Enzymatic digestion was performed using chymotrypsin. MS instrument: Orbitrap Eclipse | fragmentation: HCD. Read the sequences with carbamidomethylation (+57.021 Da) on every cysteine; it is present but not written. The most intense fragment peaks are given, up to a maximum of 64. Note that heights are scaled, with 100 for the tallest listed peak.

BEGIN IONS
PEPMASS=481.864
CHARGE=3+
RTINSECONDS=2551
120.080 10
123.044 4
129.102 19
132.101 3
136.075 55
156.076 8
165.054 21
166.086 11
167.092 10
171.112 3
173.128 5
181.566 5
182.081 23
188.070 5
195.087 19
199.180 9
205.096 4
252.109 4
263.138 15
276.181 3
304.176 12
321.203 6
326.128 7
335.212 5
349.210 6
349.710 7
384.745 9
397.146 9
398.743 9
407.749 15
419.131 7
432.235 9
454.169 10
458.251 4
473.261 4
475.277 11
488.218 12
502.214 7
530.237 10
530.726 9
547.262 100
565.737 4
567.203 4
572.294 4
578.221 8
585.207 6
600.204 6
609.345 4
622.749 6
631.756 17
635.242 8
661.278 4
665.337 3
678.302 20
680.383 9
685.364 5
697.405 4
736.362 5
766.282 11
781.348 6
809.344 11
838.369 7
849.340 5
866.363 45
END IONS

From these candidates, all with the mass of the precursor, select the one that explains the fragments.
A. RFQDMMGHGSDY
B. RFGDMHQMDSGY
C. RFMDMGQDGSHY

A

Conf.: 99%
Peak identities: {"120.080": "imm(F)", "136.075": "imm(Y)", "167.092": "internal-GH-28", "182.081": "y1", "195.087": "internal-GH", "252.109": "internal-GHG", "276.181": "a2", "304.176": "b2", "326.128": "internal-MGH", "397.146": "internal-HGSD", "432.235": "b3", "502.214": "b8^2", "530.237": "b4-17", "530.726": "b9^2", "547.262": "b4", "578.221": "y5", "622.749": "b11-18^2", "631.756": "b11^2", "635.242": "y6", "661.278": "b5-17", "678.302": "b5", "766.282": "y7", "781.348": "a6", "809.344": "b6", "838.369": "a7", "849.340": "b7-17", "866.363": "b7"}